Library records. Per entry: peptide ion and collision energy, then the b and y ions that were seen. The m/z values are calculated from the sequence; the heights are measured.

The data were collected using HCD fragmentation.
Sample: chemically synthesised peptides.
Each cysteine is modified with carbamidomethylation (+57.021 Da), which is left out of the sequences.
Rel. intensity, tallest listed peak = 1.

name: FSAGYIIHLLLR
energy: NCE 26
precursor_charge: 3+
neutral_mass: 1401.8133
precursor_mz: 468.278
m_z: [175.12,235.11,520.83,549.35,584.86,628.38,651.43,764.51,877.60]
intensity: [0.079,0.222,0.077,0.351,1.000,0.755,0.178,0.204,0.112]
assignment: ["y1","b2","y8++","y9++","y10++","y11++","y5","y6","y7"]

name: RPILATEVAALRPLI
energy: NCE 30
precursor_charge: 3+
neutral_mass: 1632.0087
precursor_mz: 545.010
m_z: [132.10,245.19,254.16,326.71,342.24,367.25,377.25,391.23,426.79,440.77,476.28,480.33,498.34,551.37,611.42,646.40,652.41,682.46,751.46,753.50,781.46,852.57,880.53,951.56,981.61,1022.60]
intensity: [0.112,0.030,0.014,0.034,0.106,0.032,0.021,0.164,0.032,0.149,0.090,0.074,0.174,0.182,0.441,0.208,0.115,0.728,0.114,0.884,1.000,0.184,0.220,0.057,0.042,0.052]
assignment: ["y1","y2","b2","b6++","y3","b3","y7++","b7++","y8++","b8++","b9++","b4","y4","b5","y5","b12++","b6","y6","b14++","y7","b7","y8","b8","b9","y9","b10"]

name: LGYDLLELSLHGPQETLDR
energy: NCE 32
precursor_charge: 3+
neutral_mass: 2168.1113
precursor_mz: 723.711
m_z: [171.11,175.12,290.15,334.18,449.20,504.28,526.76,562.29,583.30,626.82,633.32,675.37,683.36,747.88,761.38,804.41,804.42,858.43,860.97,915.45,918.48,1000.01,1028.52,1052.51,1165.60,1252.63,1365.71,1494.75]
intensity: [0.174,0.215,0.031,0.074,0.360,0.097,0.452,0.150,0.057,0.213,0.054,0.046,0.384,0.554,0.037,0.842,0.842,0.307,0.343,1.000,0.475,0.172,0.475,0.488,0.075,0.165,0.057,0.046]
assignment: ["b2","y1","y2","b3","b4","y4","y9++","b5","y10++","y11++","y5","b6","y12++","y13++","y6","b7","y14++","y7","y15++","y8","y16++","y17++","y18++","y9","y10","y11","y12","y13"]

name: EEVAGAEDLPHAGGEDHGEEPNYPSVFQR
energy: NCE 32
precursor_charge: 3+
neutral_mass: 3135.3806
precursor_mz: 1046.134
m_z: [175.12,259.09,303.18,358.16,429.20,450.25,486.22,554.28,557.26,636.35,686.30,733.40,780.37,801.33,886.38,896.46,914.41,950.90,959.42,994.94,1010.51,1015.42,1063.47,1063.95,1107.56,1112.00,1148.52,1168.54,1202.50,1219.56,1226.05,1236.60,1290.57,1326.09,1354.60,1365.64,1390.12,1422.66,1439.66,1559.72,1674.75,1917.84,1988.87]
intensity: [0.123,0.850,0.032,0.262,0.072,0.108,0.063,0.048,0.085,0.064,0.032,0.705,0.085,0.171,0.043,0.207,0.025,0.038,0.144,0.254,0.074,0.030,0.217,0.226,1.000,0.997,0.035,0.186,0.021,0.047,0.103,0.210,0.104,0.089,0.255,0.099,0.208,0.269,0.039,0.224,0.056,0.082,0.043]
assignment: ["y1","b2","y2","b3","b4","y3","b5","y9++","b6","y5","b7","y6","y13++","b8","b18++","y7","b9","b19++","y17++","y18++","y8","b20++","y19++","b21++","y9","y20++","b11","y21++","b23++","b12","y22++","y10","y23++","y24++","y25++","y11","y26++","y12","y27++","y13","y14","y17","y18"]

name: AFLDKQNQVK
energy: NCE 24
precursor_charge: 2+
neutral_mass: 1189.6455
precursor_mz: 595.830
m_z: [147.11,219.11,246.18,332.20,372.72,374.24,430.24,447.22,473.24,486.78,488.28,522.78,560.31,575.32,616.34,703.38,744.44,817.42,859.46,945.48,972.55,1044.55]
intensity: [0.283,0.580,0.151,0.142,0.077,0.041,0.164,0.197,0.169,1.000,0.130,0.053,0.408,0.050,0.330,0.086,0.320,0.047,0.565,0.198,0.437,0.229]
assignment: ["y1","b2","y2","b3","y6++","y3","y7++","b4","b8++","y8++","y4","b9++","y9++","b5","y5","b6","y6","b7","y7","b8","y8","b9"]

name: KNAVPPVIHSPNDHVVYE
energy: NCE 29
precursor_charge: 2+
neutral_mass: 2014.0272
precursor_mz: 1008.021
m_z: [243.15,314.18,413.25,510.30,646.32,685.36,706.42,753.89,801.90,803.43,819.51,852.96,934.49,972.44,1059.47,1196.53,1309.62,1602.79]
intensity: [0.193,0.129,1.000,0.065,0.085,0.091,0.107,0.322,0.486,0.576,0.091,0.506,0.281,0.154,0.096,0.136,0.076,0.183]
assignment: ["b2","b3","b4","b5","y5","b13++","b7","b14++","y14++","b15++","b8","b16++","b17++","y8","y9","y10","y11","y14"]

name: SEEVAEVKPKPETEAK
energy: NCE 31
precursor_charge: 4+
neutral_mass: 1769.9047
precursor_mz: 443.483
m_z: [147.11,217.08,218.15,337.67,346.12,376.22,419.23,442.91,448.24,450.25,475.94,514.29,518.95,563.83,577.28,628.35,663.87,674.34,713.40,899.48,1027.58]
intensity: [0.271,0.409,0.298,0.173,0.112,0.062,0.044,0.389,0.083,0.198,0.195,0.547,0.075,0.331,0.065,0.265,1.000,0.327,0.169,0.355,0.043]
assignment: ["y1","b2","y2","y6++","b3","y10+++","y11+++","y12+++","y4","y8++","y13+++","y9++","y14+++","y10++","y5","y11++","y12++","y6","y13++","y8","y9"]

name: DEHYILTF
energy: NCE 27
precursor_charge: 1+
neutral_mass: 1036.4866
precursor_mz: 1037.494
m_z: [382.14,545.20,658.28,771.37,793.42,872.41]
intensity: [0.578,1.000,0.916,0.517,0.064,0.213]
assignment: ["b3","b4","b5","b6","y6","b7"]

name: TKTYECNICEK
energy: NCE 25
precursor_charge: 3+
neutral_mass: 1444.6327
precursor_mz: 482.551
m_z: [147.11,218.60,230.15,275.14,276.16,312.16,331.20,332.16,392.17,412.18,436.19,449.19,476.70,494.26,505.73,549.27,558.23,608.75,623.30,663.31,672.80,783.33,823.34,897.38,952.39,1010.46,1115.45]
intensity: [0.116,0.013,0.226,0.066,0.125,0.129,0.053,0.026,0.086,0.177,1.000,0.061,0.023,0.142,0.030,0.518,0.044,0.058,0.228,0.531,0.158,0.120,0.248,0.220,0.082,0.024,0.007]
assignment: ["y1","y3++","b2","y4++","y2","b5++","b3","y5++","b6++","y6++","y3","b7++","y7++","b4","b8++","y4","y8++","y9++","b5","y5","y10++","b6","y6","b7","y7","b8","y8"]

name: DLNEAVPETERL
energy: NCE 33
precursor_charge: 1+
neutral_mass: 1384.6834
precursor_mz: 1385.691
m_z: [229.12,288.20,343.16,417.25,472.20,518.29,543.24,642.31,744.39,843.46,914.49,1043.54,1157.58,1254.60,1270.66]
intensity: [0.038,0.480,0.073,0.101,0.201,0.490,0.338,0.144,0.518,0.130,0.611,0.069,0.177,0.127,1.000]
assignment: ["b2","y2","b3","y3","b4","y4","b5","b6","y6","y7","y8","y9","y10","b11","y11"]

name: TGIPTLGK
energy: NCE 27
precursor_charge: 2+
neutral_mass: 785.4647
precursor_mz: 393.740
m_z: [147.11,159.08,204.13,258.16,272.16,314.71,317.22,369.21,418.27,470.26,515.32,583.34,628.40,640.37,685.42]
intensity: [0.014,0.120,0.066,0.114,0.055,0.023,0.134,0.038,0.067,0.001,1.000,0.001,0.051,0.001,0.065]
assignment: ["y1","b2","y2","y5++","b3","y6++","y3","b4","y4","b5","y5","b6","y6","b7","y7"]

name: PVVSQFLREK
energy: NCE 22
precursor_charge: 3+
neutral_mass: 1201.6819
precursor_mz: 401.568
m_z: [147.11,197.13,273.17,276.16,296.20,346.71,383.23,410.74,432.26,454.25,464.27,503.79,511.29,528.80,545.34,553.32,658.36,692.41,771.44,820.47,907.50,1006.57]
intensity: [0.049,0.188,0.011,0.007,0.033,0.026,0.018,0.039,0.051,0.203,0.012,1.000,0.045,0.043,0.087,0.455,0.013,0.065,0.002,0.017,0.040,0.002]
assignment: ["y1","b2","y4++","y2","b3","y5++","b4","y6++","y3","y7++","b8++","y8++","b5","b9++","y4","y9++","b6","y5","b7","y6","y7","y8"]

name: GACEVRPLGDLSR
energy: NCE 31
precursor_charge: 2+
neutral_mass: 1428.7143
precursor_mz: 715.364
m_z: [129.07,175.12,262.15,289.10,375.24,379.21,418.14,490.26,506.80,547.28,571.32,673.31,757.42,883.45,1055.49,1168.58,1255.61]
intensity: [0.033,0.362,0.044,0.098,0.872,0.041,0.109,0.033,0.362,0.100,0.040,0.167,0.505,0.063,1.000,0.080,0.125]
assignment: ["b2","y1","y2","b3","y3","y7++","b4","y4","y9++","y5","y10++","b6","y7","b8","b10","b11","b12"]